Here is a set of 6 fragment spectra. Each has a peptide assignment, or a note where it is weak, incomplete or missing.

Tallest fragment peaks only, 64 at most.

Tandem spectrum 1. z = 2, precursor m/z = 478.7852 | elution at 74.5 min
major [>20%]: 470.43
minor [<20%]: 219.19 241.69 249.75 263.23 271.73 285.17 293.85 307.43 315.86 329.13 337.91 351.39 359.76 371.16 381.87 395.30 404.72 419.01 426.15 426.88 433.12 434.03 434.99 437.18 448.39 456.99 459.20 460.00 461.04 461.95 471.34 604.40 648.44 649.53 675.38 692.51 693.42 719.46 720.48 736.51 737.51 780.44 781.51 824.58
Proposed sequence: AAKKAGGTPR, 0.35; anything else, 0.65
Precursor neutral mass: 955.556 Da
Fragment ions: nothing assigned

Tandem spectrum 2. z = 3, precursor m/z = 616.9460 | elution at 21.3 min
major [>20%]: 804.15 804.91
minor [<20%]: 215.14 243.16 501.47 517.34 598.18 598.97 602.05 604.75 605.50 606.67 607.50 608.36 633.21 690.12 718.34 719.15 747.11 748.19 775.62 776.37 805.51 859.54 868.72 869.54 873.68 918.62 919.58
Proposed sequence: LEGGGGPAGGFEDEGEDKK, 0.90
Mods: none; Precursor neutral mass: 1847.816 Da
Fragment ions: {"215.14": "a2", "243.16": "b2", "690.12": "y13^2+", "747.11": "y15^2+", "775.62": "y16^2+", "804.15": "y17^2+", "859.54": "y18-H2O^2+", "868.72": "y18^2+"}

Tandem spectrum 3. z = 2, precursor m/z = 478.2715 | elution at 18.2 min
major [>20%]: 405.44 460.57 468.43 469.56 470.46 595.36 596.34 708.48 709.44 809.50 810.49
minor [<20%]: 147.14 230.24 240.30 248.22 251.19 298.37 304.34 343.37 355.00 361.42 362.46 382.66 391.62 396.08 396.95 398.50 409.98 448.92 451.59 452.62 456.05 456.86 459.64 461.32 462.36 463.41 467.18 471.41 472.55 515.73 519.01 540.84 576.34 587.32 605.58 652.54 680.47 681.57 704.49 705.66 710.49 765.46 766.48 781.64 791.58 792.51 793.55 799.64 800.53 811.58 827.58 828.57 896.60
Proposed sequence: RFYQLTK, 0.99
Mods: none; Precursor neutral mass: 954.528 Da
Fragment ions: {"147.14": "y1", "230.24": "y2-H2O", "248.22": "y2", "304.34": "b2", "343.37": "y3-H2O", "361.42": "y3", "405.44": "b6^2+", "467.18": "b3", "469.56": "p-H2O^2+", "595.36": "b4", "596.34": "b4 13C", "652.54": "y5", "680.47": "a5", "708.48": "b5", "709.44": "b5 13C", "792.51": "b6-NH3", "793.55": "b6-NH3 13C", "809.50": "b6", "810.49": "b6 13C"}

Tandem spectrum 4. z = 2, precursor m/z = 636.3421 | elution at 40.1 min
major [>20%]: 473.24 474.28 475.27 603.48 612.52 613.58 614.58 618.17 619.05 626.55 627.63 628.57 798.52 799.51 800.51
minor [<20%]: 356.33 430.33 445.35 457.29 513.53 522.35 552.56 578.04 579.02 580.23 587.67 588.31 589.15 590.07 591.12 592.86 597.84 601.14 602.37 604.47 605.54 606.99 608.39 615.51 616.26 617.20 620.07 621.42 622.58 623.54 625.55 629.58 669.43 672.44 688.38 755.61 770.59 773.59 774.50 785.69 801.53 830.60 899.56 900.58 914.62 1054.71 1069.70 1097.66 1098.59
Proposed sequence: NGPGM[+15.9949]LVLTPTR, 0.90
Mods: oxidation on M5; Precursor neutral mass: 1270.670 Da
Fragment ions: {"356.33": "y3-NH3", "445.35": "a5", "457.29": "y4-NH3", "473.24": "b5", "474.28": "y4", "475.27": "y4 13C", "627.63": "p-H2O^2+", "669.43": "y6-NH3", "798.52": "b8", "799.51": "y7", "800.51": "y7 13C", "899.56": "b9", "900.58": "b9 13C", "1097.66": "b11", "1098.59": "b11 13C"}

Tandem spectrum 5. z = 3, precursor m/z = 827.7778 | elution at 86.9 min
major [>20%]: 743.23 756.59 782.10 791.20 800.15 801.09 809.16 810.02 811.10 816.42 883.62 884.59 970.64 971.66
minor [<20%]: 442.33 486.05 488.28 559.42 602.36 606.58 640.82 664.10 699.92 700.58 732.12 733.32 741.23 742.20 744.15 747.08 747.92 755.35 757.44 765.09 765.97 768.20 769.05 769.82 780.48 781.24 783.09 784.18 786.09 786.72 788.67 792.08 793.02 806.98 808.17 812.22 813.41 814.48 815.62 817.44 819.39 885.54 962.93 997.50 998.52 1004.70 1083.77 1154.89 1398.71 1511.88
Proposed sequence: TVISWRGAVIEPEQGTELPSRR, 0.90
Mods: none; Precursor neutral mass: 2480.312 Da
Fragment ions: {"606.58": "b11^2+", "699.92": "y12^2+", "743.23": "b6", "744.15": "b6 13C", "756.59": "y13^2+", "800.15": "b7", "801.09": "b7 13C", "970.64": "b9", "971.66": "b9 13C", "1398.71": "y12"}

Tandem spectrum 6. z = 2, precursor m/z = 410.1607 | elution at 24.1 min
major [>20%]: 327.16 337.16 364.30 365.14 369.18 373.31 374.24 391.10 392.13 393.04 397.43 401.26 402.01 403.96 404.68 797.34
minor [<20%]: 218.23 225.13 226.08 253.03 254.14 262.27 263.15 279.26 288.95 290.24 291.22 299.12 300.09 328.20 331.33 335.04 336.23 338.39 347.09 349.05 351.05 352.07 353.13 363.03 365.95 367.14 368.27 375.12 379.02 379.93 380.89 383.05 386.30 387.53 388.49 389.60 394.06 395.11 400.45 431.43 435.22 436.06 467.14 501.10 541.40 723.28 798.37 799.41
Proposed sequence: unassigned
Precursor neutral mass: 818.307 Da

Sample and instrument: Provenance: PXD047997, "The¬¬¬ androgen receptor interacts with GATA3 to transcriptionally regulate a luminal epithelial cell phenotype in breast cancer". The sample material stems from Homo sapiens. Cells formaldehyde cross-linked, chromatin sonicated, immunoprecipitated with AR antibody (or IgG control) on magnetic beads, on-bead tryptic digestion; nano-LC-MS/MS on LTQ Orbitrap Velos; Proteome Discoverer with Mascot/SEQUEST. The sample was digested using trypsin. The fragmentation method was CID, and the measurements were made on LTQ Orbitrap Velos. Fragment tolerance: 0.5 m/z.